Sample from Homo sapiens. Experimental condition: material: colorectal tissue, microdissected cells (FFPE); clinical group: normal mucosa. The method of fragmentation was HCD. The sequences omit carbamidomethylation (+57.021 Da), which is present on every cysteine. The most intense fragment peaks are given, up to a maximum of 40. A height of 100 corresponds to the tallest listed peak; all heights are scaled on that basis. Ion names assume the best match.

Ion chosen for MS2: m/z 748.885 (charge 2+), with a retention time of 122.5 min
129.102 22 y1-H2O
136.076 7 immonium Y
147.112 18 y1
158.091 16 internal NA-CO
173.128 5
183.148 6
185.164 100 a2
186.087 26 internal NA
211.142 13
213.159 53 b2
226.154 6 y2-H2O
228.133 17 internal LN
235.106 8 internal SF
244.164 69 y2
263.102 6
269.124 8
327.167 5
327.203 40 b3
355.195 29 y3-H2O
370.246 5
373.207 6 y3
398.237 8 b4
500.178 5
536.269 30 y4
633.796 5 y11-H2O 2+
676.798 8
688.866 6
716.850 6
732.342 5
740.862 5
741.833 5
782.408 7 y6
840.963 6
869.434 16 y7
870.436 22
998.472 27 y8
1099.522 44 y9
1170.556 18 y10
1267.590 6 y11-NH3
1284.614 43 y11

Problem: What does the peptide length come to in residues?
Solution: The peptide has 13 residues.

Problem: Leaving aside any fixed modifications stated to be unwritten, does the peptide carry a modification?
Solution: Nope.

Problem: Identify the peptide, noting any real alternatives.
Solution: VLNATESFVYEPK, probability 99%

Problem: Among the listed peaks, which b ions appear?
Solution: b2, b3 and b4.